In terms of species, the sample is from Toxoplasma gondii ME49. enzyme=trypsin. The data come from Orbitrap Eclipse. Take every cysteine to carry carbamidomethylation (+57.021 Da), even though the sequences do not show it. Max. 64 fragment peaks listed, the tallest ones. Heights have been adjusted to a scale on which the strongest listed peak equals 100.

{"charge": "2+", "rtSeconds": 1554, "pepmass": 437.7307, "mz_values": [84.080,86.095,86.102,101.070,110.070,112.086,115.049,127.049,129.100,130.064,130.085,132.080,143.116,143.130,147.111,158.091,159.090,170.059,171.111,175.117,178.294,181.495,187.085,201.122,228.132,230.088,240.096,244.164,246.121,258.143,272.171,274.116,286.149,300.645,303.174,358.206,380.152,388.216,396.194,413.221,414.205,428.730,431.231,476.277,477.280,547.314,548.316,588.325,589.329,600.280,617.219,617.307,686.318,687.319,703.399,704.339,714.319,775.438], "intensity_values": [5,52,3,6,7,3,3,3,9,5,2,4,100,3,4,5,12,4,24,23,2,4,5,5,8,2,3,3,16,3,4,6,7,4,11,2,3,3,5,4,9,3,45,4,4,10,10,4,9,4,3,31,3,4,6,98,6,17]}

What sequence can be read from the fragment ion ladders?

The precursor ion at m/z 437.7307 carries charge 2+, so its neutral mass is 873.447 Da.

y series, reading in from the C-terminus, initial value water plus a proton (19.018):
y1 175.117: +156.099 = R
y2 303.174: +128.057 = Q
y3 431.231: +128.057 = Q
y4 617.307: +186.076 = W
y5 704.339: +87.032 = S
What remains between the final y ion and the whole peptide (MH+)? 170.12 = a gap that may be A + V, or G + L/I (this step gives no order)

b ions read from the N-terminal end; the starting point is a proton (1.007):
b2 171.111: +170.104 = a gap that may be A + V, or G + L/I (this step gives no order)
b3 258.143: +87.032 = S

Sequence with mass gaps: [170.104]SWQQR.

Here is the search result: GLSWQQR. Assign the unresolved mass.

170.104: GL, 170.106 by calculation
Calculated mass 873.446 Da; observed 873.447 Da.

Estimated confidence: 99%
Marked peaks: 175.117 = y1 +R; 303.174 = y2 +Q; 431.231 = y3 +Q; 617.307 = y4 +W; 704.339 = y5 +S; 171.111 = b2 +GL; 258.143 = b3 +S; 158.091 = y1-NH3; 286.149 = y2-NH3; 413.221 = y3-H2O; 414.205 = y3-NH3; 600.280 = y4-NH3; 300.645 = y4-NH3++; 687.319 = y5-NH3; 143.116 = a2; 201.122 = LS internal; 246.121 = SW-CO internal; 274.116 = SW internal; 86.095 = imm L/I; 101.070 = imm Q; 112.086 = imm R-NH3; 159.090 = imm W
Likely interfering peptide: VAGVATSLR/2 at m/z 437.26, with 228.132 = b3; 476.277 = y4; 547.314 = y5; 703.399 = y7